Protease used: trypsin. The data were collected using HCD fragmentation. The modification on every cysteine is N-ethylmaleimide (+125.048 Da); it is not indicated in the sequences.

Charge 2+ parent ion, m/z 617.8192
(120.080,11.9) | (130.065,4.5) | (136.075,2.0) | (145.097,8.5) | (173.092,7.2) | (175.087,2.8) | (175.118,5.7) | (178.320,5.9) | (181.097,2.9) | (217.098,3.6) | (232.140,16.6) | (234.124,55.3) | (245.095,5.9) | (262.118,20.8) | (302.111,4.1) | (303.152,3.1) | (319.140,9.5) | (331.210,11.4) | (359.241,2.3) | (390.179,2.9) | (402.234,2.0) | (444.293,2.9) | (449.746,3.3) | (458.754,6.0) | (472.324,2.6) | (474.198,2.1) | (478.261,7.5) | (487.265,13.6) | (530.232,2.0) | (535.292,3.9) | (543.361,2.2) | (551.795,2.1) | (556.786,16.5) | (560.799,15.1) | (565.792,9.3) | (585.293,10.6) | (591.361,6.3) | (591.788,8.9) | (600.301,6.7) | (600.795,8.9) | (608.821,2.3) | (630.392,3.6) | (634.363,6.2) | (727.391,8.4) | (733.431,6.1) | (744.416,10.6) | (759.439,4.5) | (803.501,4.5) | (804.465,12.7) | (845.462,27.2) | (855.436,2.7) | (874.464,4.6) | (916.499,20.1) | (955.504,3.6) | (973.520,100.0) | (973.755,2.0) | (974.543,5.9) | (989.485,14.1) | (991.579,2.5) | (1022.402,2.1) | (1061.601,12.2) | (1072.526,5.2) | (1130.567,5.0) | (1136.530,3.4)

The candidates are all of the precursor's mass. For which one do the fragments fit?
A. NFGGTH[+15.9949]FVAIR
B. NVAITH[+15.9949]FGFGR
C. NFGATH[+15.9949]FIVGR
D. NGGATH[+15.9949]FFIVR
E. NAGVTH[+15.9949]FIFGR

Candidate C. Matched b and y ion counts: 9 for A, 3 for B, 15 for C, 2 for D and 3 for E.

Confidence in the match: probable
Explained peaks:
175.12  y1
232.14  y2
331.21  y3
444.29  y4
591.36  y5
744.42  y6
845.46  y7
916.50  y8
458.75  y8 2+
973.52  y9
487.27  y9 2+
560.80  y10 2+
262.12  b2
319.14  b3
390.18  b4
727.39  y6-NH3
449.75  y8-H2O 2+
955.50  y9-H2O
478.26  y9-H2O 2+
551.80  y10-H2O 2+
245.10  b2-NH3
302.11  b3-NH3
474.20  b5-NH3
234.12  a2
608.82  p-H2O 2+
145.10  int(AT-CO)
173.09  int(AT)
120.08  F immonium